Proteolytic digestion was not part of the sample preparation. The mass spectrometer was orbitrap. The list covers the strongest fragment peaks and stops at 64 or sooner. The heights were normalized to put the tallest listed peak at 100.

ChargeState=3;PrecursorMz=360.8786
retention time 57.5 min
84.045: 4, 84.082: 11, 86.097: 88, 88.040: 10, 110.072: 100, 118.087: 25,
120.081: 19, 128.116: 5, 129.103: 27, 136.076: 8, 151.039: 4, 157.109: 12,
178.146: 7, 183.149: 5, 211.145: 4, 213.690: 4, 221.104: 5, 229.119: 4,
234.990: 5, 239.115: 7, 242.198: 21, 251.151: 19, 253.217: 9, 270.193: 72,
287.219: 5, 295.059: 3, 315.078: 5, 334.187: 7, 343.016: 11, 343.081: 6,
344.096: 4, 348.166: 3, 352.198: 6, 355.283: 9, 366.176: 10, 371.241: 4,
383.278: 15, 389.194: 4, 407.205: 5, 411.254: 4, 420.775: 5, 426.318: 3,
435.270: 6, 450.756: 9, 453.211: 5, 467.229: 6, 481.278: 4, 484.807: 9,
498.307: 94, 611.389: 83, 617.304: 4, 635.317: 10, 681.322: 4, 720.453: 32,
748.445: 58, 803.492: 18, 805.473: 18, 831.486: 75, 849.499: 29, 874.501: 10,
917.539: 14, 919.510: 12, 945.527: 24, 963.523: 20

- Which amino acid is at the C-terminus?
  It is valine (V).

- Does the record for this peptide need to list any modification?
  Modifications to report: none.

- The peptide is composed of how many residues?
  Number of residues: 9.

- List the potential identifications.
  RLIDLHTNV (very strong)

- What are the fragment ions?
  118.09 [y1], 270.19 [b2], 383.28 [b3], 498.31 [b4], 611.39 [b5], 748.45 [b6], 849.50 [b7], 453.21 [y4-NH3], 681.32 [y6-NH3], 481.28 [b4-NH3], 831.49 [b7-H2O], 945.53 [b8-H2O], 242.20 [a2], 355.28 [a3], 720.45 [a6], 221.10 [internal HT-H2O], 229.12 [internal ID], 239.12 [internal HT], 251.15 [internal LH], 334.19 [internal LHT-H2O], 352.20 [internal LHT], 366.18 [internal DLH], 467.23 [internal DLHT], 86.10 [immonium L/I], 88.04 [immonium D], 110.07 [immonium H]

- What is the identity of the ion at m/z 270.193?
  Ion: b2. m/z: 270.193. Corresponds to the first 2 residues (RL), charge 1+.

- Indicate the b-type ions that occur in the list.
  b2, b3, b4, b5, b6 and b7.